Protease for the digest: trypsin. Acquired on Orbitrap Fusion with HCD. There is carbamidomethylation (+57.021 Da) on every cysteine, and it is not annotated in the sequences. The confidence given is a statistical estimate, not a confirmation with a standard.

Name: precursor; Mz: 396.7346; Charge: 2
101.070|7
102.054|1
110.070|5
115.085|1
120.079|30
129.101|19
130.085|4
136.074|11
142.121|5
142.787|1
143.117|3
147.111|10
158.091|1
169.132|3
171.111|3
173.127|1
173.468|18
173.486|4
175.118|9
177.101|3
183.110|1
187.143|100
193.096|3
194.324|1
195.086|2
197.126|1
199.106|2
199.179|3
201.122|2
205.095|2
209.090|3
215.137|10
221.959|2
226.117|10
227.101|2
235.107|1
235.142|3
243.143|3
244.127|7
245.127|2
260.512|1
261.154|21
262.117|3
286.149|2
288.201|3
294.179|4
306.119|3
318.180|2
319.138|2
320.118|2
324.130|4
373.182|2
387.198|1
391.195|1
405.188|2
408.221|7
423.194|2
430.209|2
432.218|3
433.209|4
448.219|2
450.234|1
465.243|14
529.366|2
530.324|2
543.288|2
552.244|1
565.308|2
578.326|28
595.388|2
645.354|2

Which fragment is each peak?
imm. F at 120.08 | y1-18 at 129.10 | y1-17 at 130.09 | int(LG-28) at 143.12 | y1 at 147.11 | int(LG) at 171.11 | int(GF-28) at 177.10 | a2 at 187.14 | b2-18 at 197.13 | int(GF) at 205.10 | b2 at 215.14 | y2-18 at 243.14 | y2-17 at 244.13 | y2 at 261.15 | int(FN) at 262.12 | int(LGF) at 318.18 | int(GFN) at 319.14 | y3-17 at 391.20 | y3 at 408.22 | int(LGFN) at 432.22 | y4-17 at 448.22 | y4 at 465.24 | y5 at 578.33

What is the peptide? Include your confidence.
TILGFNK
Match confidence: almost certain

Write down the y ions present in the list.
y1, y2, y3, y4 and y5.